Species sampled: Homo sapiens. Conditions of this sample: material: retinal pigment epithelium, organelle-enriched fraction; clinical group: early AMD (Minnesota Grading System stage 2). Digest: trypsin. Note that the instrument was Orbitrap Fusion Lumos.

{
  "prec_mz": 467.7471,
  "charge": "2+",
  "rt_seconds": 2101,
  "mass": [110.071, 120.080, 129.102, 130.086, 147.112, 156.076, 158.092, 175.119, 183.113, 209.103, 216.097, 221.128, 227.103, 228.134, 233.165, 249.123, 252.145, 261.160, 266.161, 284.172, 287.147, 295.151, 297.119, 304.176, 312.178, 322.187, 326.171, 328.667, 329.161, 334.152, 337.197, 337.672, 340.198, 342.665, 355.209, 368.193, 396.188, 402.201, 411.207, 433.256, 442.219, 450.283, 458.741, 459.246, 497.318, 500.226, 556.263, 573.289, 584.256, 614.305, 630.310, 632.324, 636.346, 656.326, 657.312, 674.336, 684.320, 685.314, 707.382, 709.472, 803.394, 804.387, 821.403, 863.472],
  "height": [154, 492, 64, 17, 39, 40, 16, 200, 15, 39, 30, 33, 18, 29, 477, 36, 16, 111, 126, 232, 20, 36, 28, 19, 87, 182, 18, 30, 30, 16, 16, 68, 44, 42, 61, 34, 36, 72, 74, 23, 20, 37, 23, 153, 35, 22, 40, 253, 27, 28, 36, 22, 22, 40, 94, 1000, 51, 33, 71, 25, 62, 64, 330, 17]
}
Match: LFTNFHR, probability 0.70; or IFTNFHR, probability 0.30
Mass alone cannot separate the I and L versions.
Measured neutral mass: 933.480 Da
Fragment assignments for the first candidate: 175.119 (y1), 312.178 (y2), 459.246 (y3), 573.289 (y4), 287.147 (y4++), 674.336 (y5), 337.672 (y5++), 821.403 (y6), 411.207 (y6++), 261.160 (b2), 158.092 (y1-NH3), 295.151 (y2-NH3), 442.219 (y3-NH3), 556.263 (y4-NH3), 656.326 (y5-H2O), 657.312 (y5-NH3), 328.667 (y5-H2O++), 329.161 (y5-NH3++), 803.394 (y6-H2O), 402.201 (y6-H2O++), 233.165 (a2), 458.741 (prec-H2O++), 216.097 (internal-TN), 221.128 (internal-FT-CO), 249.123 (internal-FT), 500.226 (internal-TNFH), 110.071 (Imm-H), 120.080 (Imm-F)